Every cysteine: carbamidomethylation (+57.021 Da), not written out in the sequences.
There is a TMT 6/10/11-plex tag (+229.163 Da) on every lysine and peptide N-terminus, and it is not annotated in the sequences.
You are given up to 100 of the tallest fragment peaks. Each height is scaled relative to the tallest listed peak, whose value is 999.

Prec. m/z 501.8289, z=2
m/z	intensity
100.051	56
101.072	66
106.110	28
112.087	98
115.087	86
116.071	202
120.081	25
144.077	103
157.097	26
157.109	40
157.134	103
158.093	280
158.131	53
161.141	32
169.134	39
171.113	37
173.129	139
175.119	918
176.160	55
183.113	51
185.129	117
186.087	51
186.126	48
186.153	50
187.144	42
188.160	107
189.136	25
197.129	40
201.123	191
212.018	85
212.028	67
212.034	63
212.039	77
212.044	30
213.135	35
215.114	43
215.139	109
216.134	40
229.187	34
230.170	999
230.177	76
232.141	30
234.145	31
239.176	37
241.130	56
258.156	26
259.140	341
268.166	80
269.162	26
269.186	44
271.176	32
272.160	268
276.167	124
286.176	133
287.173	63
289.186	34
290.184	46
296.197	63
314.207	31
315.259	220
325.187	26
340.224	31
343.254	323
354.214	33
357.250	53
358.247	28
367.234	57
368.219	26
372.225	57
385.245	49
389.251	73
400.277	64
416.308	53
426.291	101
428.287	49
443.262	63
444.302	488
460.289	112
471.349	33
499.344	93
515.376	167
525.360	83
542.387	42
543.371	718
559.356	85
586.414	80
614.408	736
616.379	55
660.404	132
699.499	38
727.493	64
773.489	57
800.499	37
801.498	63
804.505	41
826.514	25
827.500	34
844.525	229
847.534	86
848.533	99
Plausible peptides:
1. LTVAITR, near certain
Modified residues: only the fixed ones; Elemental formula: C42[13C]4H84N11[15N]O12; Monoisotopic mass: 1001.6436 Da; Residues the ladder does not order: none
Fragment assignments: Imm-R-NH3 (112.087), y1-H2O (157.109), internal-AI-CO (157.134), y1-NH3 (158.093), internal-VA (171.113), internal-TV-CO (173.129), y1 (175.119), internal-TV-H2O (183.113), internal-AI (185.129), internal-IT-CO (187.144), internal-IT-H2O (197.129), internal-TV (201.123), internal-IT (215.139), tag ion (230.170), y2-H2O (258.156), y2-NH3 (259.140), internal-AIT-H2O (268.166), y5-H2O^2 (271.176), internal-TVA (272.160), y2 (276.167), internal-AIT (286.176), a1 (315.259), b1 (343.254), y3-NH3 (372.225), internal-TVAI (385.245), y3 (389.251), a2 (416.308), b2-H2O (426.291), y4-NH3 (443.262), b2 (444.302), y4 (460.289), a3 (515.376), b3-H2O (525.360), b3 (543.371), y5 (559.356), a4 (586.414), b4 (614.408), y6 (660.404), a5 (699.499), b5 (727.493)

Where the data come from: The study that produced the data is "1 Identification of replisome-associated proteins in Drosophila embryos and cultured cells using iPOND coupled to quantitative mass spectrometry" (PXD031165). Organism: Drosophila melanogaster. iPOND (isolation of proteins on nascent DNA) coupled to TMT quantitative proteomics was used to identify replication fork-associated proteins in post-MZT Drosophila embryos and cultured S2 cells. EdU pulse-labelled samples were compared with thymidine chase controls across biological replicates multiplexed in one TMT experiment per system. Sample details: material: whole embryos; time: 3-5 h after egg laying (post-MZT); extract: iPOND streptavidin pull-down of EdU-labelled nascent chromatin; multiplexed conditions: EdU pulse and thymidine chase replicates. For digestion, trypsin was used. How were the ions fragmented? By HCD.